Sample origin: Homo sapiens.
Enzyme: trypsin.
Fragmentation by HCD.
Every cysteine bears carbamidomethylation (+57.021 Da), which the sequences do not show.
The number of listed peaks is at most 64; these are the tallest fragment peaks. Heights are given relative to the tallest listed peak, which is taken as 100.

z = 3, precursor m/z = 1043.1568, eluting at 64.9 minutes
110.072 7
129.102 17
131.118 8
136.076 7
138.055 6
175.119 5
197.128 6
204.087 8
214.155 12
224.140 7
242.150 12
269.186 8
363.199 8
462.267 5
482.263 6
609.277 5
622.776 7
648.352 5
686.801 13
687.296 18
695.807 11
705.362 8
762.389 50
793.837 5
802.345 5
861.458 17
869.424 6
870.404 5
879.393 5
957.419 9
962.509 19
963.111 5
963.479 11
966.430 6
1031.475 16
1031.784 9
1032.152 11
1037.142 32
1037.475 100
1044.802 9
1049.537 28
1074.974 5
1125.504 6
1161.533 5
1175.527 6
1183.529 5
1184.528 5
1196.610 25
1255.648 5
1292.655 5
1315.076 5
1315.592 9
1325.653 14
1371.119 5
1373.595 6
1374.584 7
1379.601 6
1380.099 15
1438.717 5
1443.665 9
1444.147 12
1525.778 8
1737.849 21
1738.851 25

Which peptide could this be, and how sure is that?
  QLKESGYCTGHEPDSLEFSTVGGWVSTR 99%

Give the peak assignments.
[(1037.475, "precursor-17^3"), (762.389, "y7"), (1037.142, "precursor-18^3"), (1049.537, "y10"), (1196.610, "y11"), (1738.851, "y16 iso1"), (1737.849, "y16"), (962.509, "y9"), (687.296, "b12-17^2"), (861.458, "y8"), (1380.099, "y25^2 iso1"), (1325.653, "y12"), (686.801, "b12-18^2"), (214.155, "a2"), (242.150, "b2"), (695.807, "b12^2"), (1443.665, "y26^2"), (957.419, "b17-18^2"), (363.199, "y3"), (705.362, "y6"), (1525.778, "y14"), (224.140, "b2-18"), (110.072, "imm H"), (622.776, "b11-17^2"), (136.076, "imm Y"), (1373.595, "b12-17"), (1379.601, "y25^2"), (869.424, "y16^2"), (966.430, "b8"), (1125.504, "b20-17^2"), (482.263, "b4-17"), (1371.119, "y25-17^2"), (462.267, "y4"), (648.352, "y5"), (1074.974, "b19-17^2"), (1161.533, "y21^2"), (175.119, "y1"), (1438.717, "y13"), (1315.076, "y24^2"), (1183.529, "b21^2")]

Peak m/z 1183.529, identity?
The peak at m/z 1183.529 is assigned to b21^2, which represents the first 21 residues (QLKESGYCTGHEPDSLEFSTV), charge 2+.

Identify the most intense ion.
m/z 1037.475 is labelled precursor-17^3, which refers to the whole peptide after loss of ammonia.

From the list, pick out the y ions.
y1, y3, y4, y5, y6, y7, y8, y9, y10, y11, y12, y13, y14, y16, y21, y24, y25 and y26.

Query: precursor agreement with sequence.
The calculated m/z comes out at 1043.1524, for an error of +4.2 ppm.